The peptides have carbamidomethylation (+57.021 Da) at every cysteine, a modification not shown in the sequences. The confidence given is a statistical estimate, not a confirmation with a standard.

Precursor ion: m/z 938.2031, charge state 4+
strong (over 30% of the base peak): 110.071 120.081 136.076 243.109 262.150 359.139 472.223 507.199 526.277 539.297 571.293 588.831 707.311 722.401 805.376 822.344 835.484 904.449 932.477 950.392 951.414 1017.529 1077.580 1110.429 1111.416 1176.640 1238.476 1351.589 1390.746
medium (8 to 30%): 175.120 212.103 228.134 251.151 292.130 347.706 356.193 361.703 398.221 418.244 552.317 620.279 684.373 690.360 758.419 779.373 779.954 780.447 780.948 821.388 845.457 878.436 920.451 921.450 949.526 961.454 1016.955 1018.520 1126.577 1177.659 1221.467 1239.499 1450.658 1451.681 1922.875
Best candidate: HLFQPVINQVVDFYQPTCIVLQCGADSLGCDR (almost certain)
Molecular formula: C164H253N45O50S3
Error: +0.9 ppm
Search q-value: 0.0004
Order not shown by the fragments: H1-L2, P5-V6, V11-D12, F13-I19, G24-A25, G29-D31
What each peak is: 110.071 Imm-H, 120.081 Imm-F, 136.076 Imm-Y, 175.120 y1, 228.134 internal IN, 243.109 internal NQ, 251.151 b2, 292.130 internal YQ, 356.193 internal INQ, 359.139 internal PTC, 361.703 b6(2+), 398.221 b3, 418.244 b7(2+), 472.223 internal PTCI, 507.199 y4, 526.277 b4, 539.297 b9(2+), 552.317 internal PVINQ, 571.293 internal PTCIV, 588.831 b10(2+), 620.279 y5, 684.373 internal PTCIVL, 707.311 y6, 722.401 b6, 822.344 y7, 835.484 b7, 949.526 b8, 950.392 y9, 1016.955 y18-17(2+), 1077.580 b9, 1110.429 y10, 1176.640 b10, 1221.467 y11-17, 1238.476 y11, 1351.589 y12, 1390.746 b12, 1450.658 y13

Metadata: Proteins were digested with trypsin. Which fragmentation method? HCD.